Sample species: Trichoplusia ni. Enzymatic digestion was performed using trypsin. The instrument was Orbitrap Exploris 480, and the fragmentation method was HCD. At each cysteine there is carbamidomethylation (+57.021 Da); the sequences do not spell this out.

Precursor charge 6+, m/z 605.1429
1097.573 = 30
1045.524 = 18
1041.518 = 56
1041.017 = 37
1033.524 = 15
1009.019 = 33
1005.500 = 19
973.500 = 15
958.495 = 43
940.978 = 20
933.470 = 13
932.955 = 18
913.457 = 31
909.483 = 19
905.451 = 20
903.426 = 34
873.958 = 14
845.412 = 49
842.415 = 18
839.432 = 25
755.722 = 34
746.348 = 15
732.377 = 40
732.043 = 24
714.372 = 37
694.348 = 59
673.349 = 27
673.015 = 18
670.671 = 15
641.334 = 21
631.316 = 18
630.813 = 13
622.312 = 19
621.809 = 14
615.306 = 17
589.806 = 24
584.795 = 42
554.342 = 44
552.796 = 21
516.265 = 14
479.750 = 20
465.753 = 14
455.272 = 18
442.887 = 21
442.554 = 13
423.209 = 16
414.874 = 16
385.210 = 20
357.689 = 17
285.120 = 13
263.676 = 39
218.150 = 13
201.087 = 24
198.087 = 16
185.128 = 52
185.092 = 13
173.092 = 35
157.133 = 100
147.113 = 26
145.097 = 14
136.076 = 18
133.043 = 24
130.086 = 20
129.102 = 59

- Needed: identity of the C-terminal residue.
  Lysine, i.e. K.

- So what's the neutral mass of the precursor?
  By the relation M = (m/z − 1.00728) × 6, M is 3624.814 Da.

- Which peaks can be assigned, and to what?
  129.102 (y1-18), 130.086 (y1-17), 133.043 (immonium C(cam)), 136.076 (immonium Y), 145.097 (internal TA-28), 147.113 (y1), 157.133 (internal AI-28), 173.092 (internal TA), 185.128 (internal AI), 201.087 (internal AE), 218.150 (y2), 357.689 (b6^2), 385.210 (internal AIAE), 423.209 (b7^2), 455.272 (b4), 479.750 (b8^2), 516.265 (y8^2), 552.796 (y9-64^2), 554.342 (b5), 584.795 (y9^2), 621.809 (b11-18^2), 622.312 (b11-18^2 M+1), 630.813 (b11^2), 631.316 (b11^2 M+1), 641.334 (y5), 670.671 (y16^3), 694.348 (y17^3), 714.372 (b6), 732.043 (y18^3), 732.377 (y18^3 M+1), 755.722 (y19^3), 839.432 (y7-64), 845.412 (b7), 903.426 (y7), 905.451 (y14^2), 940.978 (y15^2), 958.495 (b8), 973.500 (y16-64^2), 1005.500 (y16^2), 1009.019 (y17-64^2), 1033.524 (b27^3), 1041.017 (y17^2), 1041.518 (y17^2 M+1), 1045.524 (b9)

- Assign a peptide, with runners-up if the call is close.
  1) VQRAVCMLSNTTAIAEAWARLDHKFDLM[Oxidation]YAK, 99%